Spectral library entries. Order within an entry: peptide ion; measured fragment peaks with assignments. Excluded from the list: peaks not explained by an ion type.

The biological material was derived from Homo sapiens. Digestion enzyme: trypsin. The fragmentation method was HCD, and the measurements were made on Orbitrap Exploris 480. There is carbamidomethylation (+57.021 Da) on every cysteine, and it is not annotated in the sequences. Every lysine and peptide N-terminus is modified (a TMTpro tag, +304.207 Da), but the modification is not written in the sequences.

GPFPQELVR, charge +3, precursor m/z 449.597
120.081	17	imm F
158.092	4	y1-NH3
175.119	21	y1
257.161	5	y2-NH3
274.187	3	y2
305.215	17	whole tag
334.241	3	a1
355.161	6	internal-PQE
362.236	100	b1
362.703	4	y6-NH3 2+
371.216	3	y6 2+
387.271	9	y3
516.314	17	y4
578.363	20	a3
606.357	19	b3
626.362	4	y5-H2O
627.346	12	y5-NH3
644.373	18	y5
741.426	25	y6
Confidence: very high

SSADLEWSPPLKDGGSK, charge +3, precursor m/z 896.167
159.092	38	imm W
274.103	4	internal-SAD
305.214	25	whole tag
392.246	20	b1
451.319	13	y1
479.278	11	b2
522.320	6	a3
538.351	8	y2
550.315	13	b3
595.373	7	y3
600.365	7	y6 2+
652.394	48	y4
665.342	92	b4
705.434	12	y8 2+
740.499	9	internal-PPLK
750.434	4	a5
753.960	60	y9 2+
767.421	25	y5
778.426	39	b5
797.476	10	y10 2+
855.526	23	internal-PPLKD
879.474	10	a6
907.468	100	b6
1065.553	11	a7
1093.548	24	b7
1152.585	7	a8
1162.568	16	b8-H2O
1180.578	31	b8
1199.726	8	y6
1409.859	18	y8
1506.913	29	y9
1593.944	5	y10
Confidence: very high

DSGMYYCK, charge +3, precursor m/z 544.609
136.076	100	imm Y
226.164	3	y1 2+
305.214	20	whole tag
306.179	3	y2 2+
420.241	5	b1
451.320	60	y1
564.295	21	b3
611.349	17	y2
667.341	14	a4
695.335	28	b4
774.413	5	y3
830.403	5	a5
858.397	7	b5
Confidence: high

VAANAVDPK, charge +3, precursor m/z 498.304
115.087	3	internal-AA-CO
143.081	3	internal-AA
143.118	6	internal-AV-CO
158.092	8	internal-AN-CO
171.113	5	internal-AV
186.087	15	internal-AN
215.103	3	internal-VD
257.125	4	internal-AAN
274.690	54	y2 2+
305.215	23	whole tag
376.288	13	a1
404.283	45	b1
451.320	74	y1
475.320	71	b2
518.362	6	a3
546.357	75	b3
548.373	93	y2
632.406	11	a4
645.390	2	y3-H2O
660.400	100	b4
663.400	14	y3
703.441	10	a5
731.437	36	b5
Confidence: very high